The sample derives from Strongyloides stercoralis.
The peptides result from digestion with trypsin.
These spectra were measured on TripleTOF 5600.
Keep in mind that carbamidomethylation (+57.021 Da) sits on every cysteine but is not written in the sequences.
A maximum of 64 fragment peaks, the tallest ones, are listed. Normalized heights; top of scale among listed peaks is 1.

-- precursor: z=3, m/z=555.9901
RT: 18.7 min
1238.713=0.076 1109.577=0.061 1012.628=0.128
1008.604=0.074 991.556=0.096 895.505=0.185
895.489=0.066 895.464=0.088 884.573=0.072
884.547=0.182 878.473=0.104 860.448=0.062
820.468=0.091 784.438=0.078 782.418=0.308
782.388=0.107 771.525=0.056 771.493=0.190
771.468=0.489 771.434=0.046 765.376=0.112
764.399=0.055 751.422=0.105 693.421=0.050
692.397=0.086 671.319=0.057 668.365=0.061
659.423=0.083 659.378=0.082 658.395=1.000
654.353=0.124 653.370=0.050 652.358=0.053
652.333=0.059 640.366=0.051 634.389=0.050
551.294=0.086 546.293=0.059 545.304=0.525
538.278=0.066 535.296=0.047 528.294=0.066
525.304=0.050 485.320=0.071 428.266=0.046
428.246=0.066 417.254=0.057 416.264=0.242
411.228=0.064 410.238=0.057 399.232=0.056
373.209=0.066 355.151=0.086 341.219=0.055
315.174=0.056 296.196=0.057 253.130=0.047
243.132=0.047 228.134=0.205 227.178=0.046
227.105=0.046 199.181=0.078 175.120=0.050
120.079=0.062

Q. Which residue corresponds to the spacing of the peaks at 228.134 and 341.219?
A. Gap: 113.085 | Match: leucine or isoleucine (L/I) | Residue mass: 113.084

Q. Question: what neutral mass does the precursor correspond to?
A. It comes to 1664.948 Da, via (m/z − 1.00728) × 3.

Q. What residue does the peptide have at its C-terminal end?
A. Arginine (R)

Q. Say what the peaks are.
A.
175.120  y1+
416.264  y3+
545.304  y4+
658.395  y5+
771.468  y6+
884.547  y7+
1012.628  y8+
1238.713  y10+
228.134  b2+
341.219  b3+
428.246  b4+
525.304  b5+
654.353  b6+
782.418  b7+
895.489  b8+
399.232  y3-NH3+
640.366  y5-H2O+
410.238  b4-H2O+
411.228  b4-NH3+
764.399  b7-H2O+
765.376  b7-NH3+
878.473  b8-NH3+
991.556  b9-NH3+
227.105  int. PE
243.132  int. IE

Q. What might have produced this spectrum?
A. LNISPEQLLIEQIR (confident)